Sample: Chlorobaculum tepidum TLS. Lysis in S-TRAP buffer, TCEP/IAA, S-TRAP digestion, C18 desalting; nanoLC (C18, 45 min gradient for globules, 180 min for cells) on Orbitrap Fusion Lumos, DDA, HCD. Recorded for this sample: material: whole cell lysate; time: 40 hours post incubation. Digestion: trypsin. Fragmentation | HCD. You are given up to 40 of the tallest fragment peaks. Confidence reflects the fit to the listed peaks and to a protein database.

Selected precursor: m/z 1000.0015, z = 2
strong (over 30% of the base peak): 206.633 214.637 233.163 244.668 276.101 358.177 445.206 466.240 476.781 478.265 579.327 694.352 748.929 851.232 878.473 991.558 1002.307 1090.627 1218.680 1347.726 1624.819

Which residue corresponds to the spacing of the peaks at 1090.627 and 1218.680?
They sit 128.053 apart, and that matches glutamine (Q) (residue mass 128.059).

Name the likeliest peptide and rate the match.
AGM(ox)VNYEQVILADIQYR (confidence 99%)

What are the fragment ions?
- y3, 466.240
- y4, 579.327
- y5, 694.352
- y7, 878.473
- y8, 991.558
- y9, 1090.627
- y10, 1218.680
- y11, 1347.726
- y13, 1624.819
- b3, 276.101

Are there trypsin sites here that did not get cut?
No missed cleavages.

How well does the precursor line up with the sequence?
The calculated m/z equals 1000.0013; accordingly, the error equals +0.2 ppm.